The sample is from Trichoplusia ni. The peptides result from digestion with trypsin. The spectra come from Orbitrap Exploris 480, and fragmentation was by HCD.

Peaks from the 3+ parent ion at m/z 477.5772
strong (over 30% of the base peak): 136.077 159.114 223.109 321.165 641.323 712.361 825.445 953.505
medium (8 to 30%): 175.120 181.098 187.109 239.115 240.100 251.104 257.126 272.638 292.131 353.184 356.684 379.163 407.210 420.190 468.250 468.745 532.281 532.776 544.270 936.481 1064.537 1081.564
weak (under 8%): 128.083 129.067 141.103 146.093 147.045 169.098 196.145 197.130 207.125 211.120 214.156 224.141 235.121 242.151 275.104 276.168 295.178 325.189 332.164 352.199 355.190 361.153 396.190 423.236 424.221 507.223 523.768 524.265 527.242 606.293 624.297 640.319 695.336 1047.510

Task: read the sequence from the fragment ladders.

Precursor record: m/z 477.5772 | charge 3+ | neutral mass 1429.710 Da.

Start at 19.018 (water plus a proton) and follow the y series from the C-terminus:
y1 175.120: +156.102 = R
y2 276.168: +101.048 = T
y3 407.210: +131.042 = M
y4 544.270: +137.060 = H
y5 641.323: +97.053 = P
y6 712.361: +71.038 = A
y7 825.445: +113.084 = L/I
y8 953.505: +128.060 = Q
y9 1081.564: +128.059 = Q
Delta (MH+ - last y): 349.15 = possibly W + Y

Start at 1.007 (a proton) and follow the b series from the N-terminus:
b2 187.109: +186.102 = possibly S + V
b? 606.293: +419.184 = a gap of unknown composition

The complement of y 1081.564 lies 163.05 from b 187.109: Y

These singly charged ions give only part of the sequence: [186.102 Da]YQQLAPHMTR. Any L could be I.

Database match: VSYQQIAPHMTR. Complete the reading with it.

VS weighs 186.100, for the gap of 186.102.
Peptide mass: 1429.714 Da (calculated).

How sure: 99%
Ions assigned: 136.077 is imm(Y), 159.114 is a2, 169.098 is b2-18, 175.120 is y1, 187.109 is b2, 207.125 is PH-28 internal, 214.156 is QI-28 internal, 223.109 is SY-28 internal, 235.121 is PH internal, 242.151 is QI internal, 251.104 is SY internal, 257.126 is QQ internal, 272.638 is y4^2, 276.168 is y2, 292.131 is YQ internal, 321.165 is y5^2, 332.164 is b3-18, 356.684 is y6^2, 361.153 is SYQ-18 internal, 379.163 is SYQ internal, 407.210 is y3, 420.190 is YQQ internal, 468.250 is y8-18^2, 468.745 is y8-17^2, 507.223 is SYQQ internal, 527.242 is y4-17, 532.281 is y9-18^2, 532.776 is y9-17^2, 544.270 is y4, 606.293 is b5, 624.297 is y5-17, 641.323 is y5, 695.336 is y6-17, 712.361 is y6, 825.445 is y7, 936.481 is y8-17, 953.505 is y8, 1064.537 is y9-17, 1081.564 is y9